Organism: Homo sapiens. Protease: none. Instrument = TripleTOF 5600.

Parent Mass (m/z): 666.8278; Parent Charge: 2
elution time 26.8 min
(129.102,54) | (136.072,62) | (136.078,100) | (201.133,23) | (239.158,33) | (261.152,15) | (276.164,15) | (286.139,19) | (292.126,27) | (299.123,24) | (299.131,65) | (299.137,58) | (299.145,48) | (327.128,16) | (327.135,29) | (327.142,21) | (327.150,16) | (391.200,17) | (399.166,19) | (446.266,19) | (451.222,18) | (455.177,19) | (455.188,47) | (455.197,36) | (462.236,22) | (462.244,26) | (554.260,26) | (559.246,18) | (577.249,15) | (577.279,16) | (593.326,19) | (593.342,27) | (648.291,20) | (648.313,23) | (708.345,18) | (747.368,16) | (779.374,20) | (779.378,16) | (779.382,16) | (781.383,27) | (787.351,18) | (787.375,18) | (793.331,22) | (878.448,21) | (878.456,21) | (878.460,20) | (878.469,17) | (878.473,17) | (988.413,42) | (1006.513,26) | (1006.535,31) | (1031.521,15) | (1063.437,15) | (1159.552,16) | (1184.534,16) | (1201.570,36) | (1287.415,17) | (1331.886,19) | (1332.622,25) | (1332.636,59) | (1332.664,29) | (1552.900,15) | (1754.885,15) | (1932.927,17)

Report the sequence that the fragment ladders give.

For the precursor at m/z 666.8278 in charge state 2+, the neutral mass is 1331.641 Da.

Take water plus a proton (19.018) as the start and read the y series from the C-terminus:
y? 446.266: +427.248 = a gap, left open
y? 593.326: +147.060 = F
y? 708.345: +115.019 = D
y? 779.382: +71.037 = A
y? 878.460: +99.078 = V
y? 1006.513: +128.053 = Q
MH+ exceeds the last y ion by 326.14, corresponding to possibly Y + Y

b ladder (N-terminus first), start = proton (1.007):
b2 327.135: +326.128 = possibly Y + Y
b3 455.197: +128.062 = Q
b4 554.260: +99.063 = V
b? 1201.570: +647.310 = a gap, left open
From the last b ion to the whole peptide (MH+ - H2O): 113.07 = L/I

The complement of y 446.266 lies 314.18 from b 1201.570: a mass that would fit K + W

So far the sequence reads (326.128 Da)QVADF(314.18 Da)L, with masses in place of the unread parts. L is written for L/I.

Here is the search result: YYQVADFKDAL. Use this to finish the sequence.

Gap 326.128 -> YY (326.127)
Gap 314.18 -> KDA (314.159)
Calculated mass 1331.640 Da; observed 1331.641 Da.

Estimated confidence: almost certain
Labelled peaks: y4 = 446.266; y5 = 593.326; y6 = 708.345; y7 = 779.382; y8 = 878.460; y9 = 1006.513; b2 = 327.135; b3 = 455.197; b4 = 554.260; b10 = 1201.570; b10-NH3 = 1184.534; a2 = 299.137; parent = 1332.636; int. VAD = 286.139; int. YQV = 391.200; int. YQVA = 462.236; immonium Y = 136.078